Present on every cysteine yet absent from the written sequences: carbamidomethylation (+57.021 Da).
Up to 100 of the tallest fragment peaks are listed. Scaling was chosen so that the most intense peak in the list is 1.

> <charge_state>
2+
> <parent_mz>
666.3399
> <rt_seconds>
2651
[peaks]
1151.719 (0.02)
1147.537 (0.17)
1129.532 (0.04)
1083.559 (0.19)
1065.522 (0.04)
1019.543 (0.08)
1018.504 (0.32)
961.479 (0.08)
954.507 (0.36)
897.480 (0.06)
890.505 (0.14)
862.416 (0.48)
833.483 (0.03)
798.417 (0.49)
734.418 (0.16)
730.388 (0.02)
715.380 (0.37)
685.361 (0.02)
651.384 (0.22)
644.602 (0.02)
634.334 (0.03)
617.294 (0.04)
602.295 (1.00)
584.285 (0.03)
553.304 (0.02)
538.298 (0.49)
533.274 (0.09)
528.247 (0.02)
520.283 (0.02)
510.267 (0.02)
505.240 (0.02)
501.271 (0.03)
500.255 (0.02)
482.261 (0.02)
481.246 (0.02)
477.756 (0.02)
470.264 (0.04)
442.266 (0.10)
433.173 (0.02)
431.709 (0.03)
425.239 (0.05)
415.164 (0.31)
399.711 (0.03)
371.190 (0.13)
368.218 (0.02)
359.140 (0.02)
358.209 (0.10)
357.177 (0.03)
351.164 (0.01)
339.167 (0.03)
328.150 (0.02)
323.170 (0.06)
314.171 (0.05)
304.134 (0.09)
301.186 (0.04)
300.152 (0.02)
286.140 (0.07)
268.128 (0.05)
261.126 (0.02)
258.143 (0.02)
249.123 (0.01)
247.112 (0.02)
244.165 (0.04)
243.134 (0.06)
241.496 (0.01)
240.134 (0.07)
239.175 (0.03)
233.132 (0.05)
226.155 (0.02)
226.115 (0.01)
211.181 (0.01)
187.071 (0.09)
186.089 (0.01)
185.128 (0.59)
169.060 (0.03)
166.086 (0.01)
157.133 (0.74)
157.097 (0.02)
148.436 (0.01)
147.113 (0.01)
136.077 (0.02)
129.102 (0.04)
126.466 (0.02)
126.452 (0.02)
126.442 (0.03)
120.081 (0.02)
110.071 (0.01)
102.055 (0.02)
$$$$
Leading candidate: ALEGVM[+15.9949]LPM[+15.9949]GGPK
Certainty: 99%
Molecular formula: C57H98N14O18S2
Calculated monoisotopic mass: 1330.6625 Da
Intensity explained: 79%
Bond coverage: 11 of 12
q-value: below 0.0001
Precursor neutral mass: 1330.665 Da
Order not fixed by the main ion series: A1-L2
Annotated peaks: y6 at 602.295 | a2 at 157.133 | b2 at 185.128 | y6-CH4SO at 538.298 | y8-CH4SO at 798.417 | y8 at 862.416 | y7 at 715.380 | y10-CH4SO at 954.507 | y10 at 1018.504 | y7-CH4SO at 651.384 | y11 at 1147.537 | b4 at 371.190 | a5 at 442.266 | y4 at 358.209 | int. EG at 187.071 | int. GVM[+15.9949] at 304.134 | y9 at 961.479 | int. EGV at 286.140 | y9-CH4SO at 897.480 | int. LE at 243.134 | b3 at 314.171 | int. M[+15.9949]L-CO at 233.132 | int. EGV-H2O at 268.128 | y1-H2O at 129.102 | y3 at 301.186 | y2 at 244.165 | y11-H2O at 1129.532 | b5 at 470.264 | b6 at 617.294 | y8^2 at 431.709 | prec-CH4SO^2 at 634.334 | y8-CH4SO^2 at 399.711 | int. EG-H2O at 169.060 | imm. E at 102.055 | int. PM[+15.9949]GG at 359.140 | y5 at 505.240 | int. M[+15.9949]L at 261.126 | b7 at 730.388 | int. LEG at 300.152 | int. GV at 157.097 | y9^2 at 481.246 | int. EGVM[+15.9949] at 433.173 | y2-H2O at 226.155 | int. VM[+15.9949] at 247.112 | y1 at 147.113

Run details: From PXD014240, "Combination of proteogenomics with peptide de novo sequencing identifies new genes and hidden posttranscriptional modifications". Biological source: Sordaria macrospora. Sample details: strain: R19027 (wild type); genotype: wild type; genome: PRJNA391581; material: mycelium; time: 7 days; medium: BMM liquid medium; method: trypsin digestion, pH 8. Proteolysis was carried out with trypsin.